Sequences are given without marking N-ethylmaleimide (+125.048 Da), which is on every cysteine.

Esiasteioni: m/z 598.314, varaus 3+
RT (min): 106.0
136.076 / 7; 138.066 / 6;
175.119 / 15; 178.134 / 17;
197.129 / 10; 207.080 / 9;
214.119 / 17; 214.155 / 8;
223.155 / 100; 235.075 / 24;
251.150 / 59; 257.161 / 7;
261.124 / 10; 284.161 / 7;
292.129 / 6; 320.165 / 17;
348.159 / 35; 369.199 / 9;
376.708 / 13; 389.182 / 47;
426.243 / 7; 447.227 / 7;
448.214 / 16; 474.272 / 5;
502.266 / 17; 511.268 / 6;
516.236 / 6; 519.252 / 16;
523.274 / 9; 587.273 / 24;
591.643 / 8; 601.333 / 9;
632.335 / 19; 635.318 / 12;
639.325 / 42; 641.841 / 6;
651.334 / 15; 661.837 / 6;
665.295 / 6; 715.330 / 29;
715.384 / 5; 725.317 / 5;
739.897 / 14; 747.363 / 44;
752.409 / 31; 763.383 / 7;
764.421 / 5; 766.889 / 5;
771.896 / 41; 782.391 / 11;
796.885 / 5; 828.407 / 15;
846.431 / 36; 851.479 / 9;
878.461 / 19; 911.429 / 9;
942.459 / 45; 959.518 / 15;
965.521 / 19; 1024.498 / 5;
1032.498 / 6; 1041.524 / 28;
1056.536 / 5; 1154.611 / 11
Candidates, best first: {"HIPYQIVNIQAM[Oxidation]GHR": "near certain"}
PTMs: oxidation on M12
Formula: C79H125N25O21S
Calculated mass: 1791.9203 Da
Matched intensity: 66%
Bonds covered: 11 of 14
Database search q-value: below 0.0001
From protein: Splicing factor 3B subunit 3 (Sf3b3, Q9W0M7)
Taxon: Drosophila melanogaster
Residues whose order the peaks leave open: H1-I2, P3-Y4, G13-H14
Peaks accounted for: 175.119 y1, 369.199 y3, 516.236 y4, 587.273 y5, 715.330 y6, 828.407 y7, 942.459 y8, 1041.524 y9, 1154.611 y10, 641.841 y11^2+, 771.896 y13^2+, 251.150 b2, 511.268 b4, 639.325 b5, 320.165 b5^2+, 752.409 b6, 376.708 b6^2+, 851.479 b7, 426.243 b7^2+, 965.521 b8, 523.274 y5-CH4SO, 651.334 y6-CH4SO, 764.421 y7-CH4SO, 878.461 y8-CH4SO, 1024.498 y9-NH3, 739.897 y13-CH4SO^2+, 763.383 y13-NH3^2+, 223.155 a2, 214.119 internal VN, 261.124 internal PY, 292.129 internal YQ, 389.182 internal PYQ, 502.266 internal IPYQ, 601.333 internal PYQIV, 136.076 immonium Y
Further peaks fit a co-eluting peptide: M[Oxidation]SLVDLAGSER/2 at m/z 597.29, with 235.075 b2, 348.159 b3, 447.227 b4, 448.214 y4, 519.252 y5, 632.335 y6, 747.363 y7, 846.431 y8, 959.518 y9

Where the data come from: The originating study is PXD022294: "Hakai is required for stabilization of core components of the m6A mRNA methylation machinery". Sample from Drosophila melanogaster. Recorded for this sample: strain: S2R+; material: cells; genotype: control knockdown (lacZ dsRNA). The enzyme used for digestion was trypsin. Run on Q Exactive Plus, fragmented with HCD.